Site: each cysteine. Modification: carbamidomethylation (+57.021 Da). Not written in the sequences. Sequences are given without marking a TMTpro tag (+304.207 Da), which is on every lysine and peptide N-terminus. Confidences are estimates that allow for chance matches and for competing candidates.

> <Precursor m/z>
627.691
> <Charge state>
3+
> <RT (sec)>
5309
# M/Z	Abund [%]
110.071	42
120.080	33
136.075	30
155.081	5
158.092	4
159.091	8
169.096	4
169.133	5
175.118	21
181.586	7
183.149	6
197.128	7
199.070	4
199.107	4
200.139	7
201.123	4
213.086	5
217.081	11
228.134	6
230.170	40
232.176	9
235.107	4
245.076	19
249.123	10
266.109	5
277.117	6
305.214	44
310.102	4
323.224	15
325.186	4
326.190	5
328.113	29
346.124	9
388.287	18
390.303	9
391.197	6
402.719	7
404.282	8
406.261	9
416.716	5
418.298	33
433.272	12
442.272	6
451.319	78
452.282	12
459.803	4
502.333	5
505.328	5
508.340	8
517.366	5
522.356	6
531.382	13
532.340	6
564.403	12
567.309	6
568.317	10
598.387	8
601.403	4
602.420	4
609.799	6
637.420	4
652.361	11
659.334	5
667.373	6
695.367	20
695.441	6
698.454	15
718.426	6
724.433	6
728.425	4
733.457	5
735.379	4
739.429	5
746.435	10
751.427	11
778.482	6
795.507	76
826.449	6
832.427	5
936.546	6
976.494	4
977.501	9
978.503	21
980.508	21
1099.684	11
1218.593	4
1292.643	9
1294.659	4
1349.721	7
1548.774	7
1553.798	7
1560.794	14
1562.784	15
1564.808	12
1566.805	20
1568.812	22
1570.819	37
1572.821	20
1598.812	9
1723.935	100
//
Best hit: QVVDSAYEVIK and a sodium ion in place of a proton (+21.982 Da), position not fixed by the fragments, 40% / anything else, 60%
Marked peaks: 136.075 (imm(Y)), 305.214 (tag ion), 433.272 (b1), 451.319 (y1), 532.340 (b2), 564.403 (y2), 568.317 (y7²⁺), 728.425 (b4-H2O), 746.435 (b4), 1218.593 (b8), 1349.721 (y9)

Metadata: Source species: Mus musculus. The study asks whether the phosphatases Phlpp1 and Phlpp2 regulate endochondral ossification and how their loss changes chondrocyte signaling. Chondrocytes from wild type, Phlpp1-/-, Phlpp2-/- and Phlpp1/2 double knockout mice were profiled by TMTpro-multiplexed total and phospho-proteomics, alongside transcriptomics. Digestion protease: trypsin. The mass spectrometer used for acquisition was Orbitrap Fusion Lumos.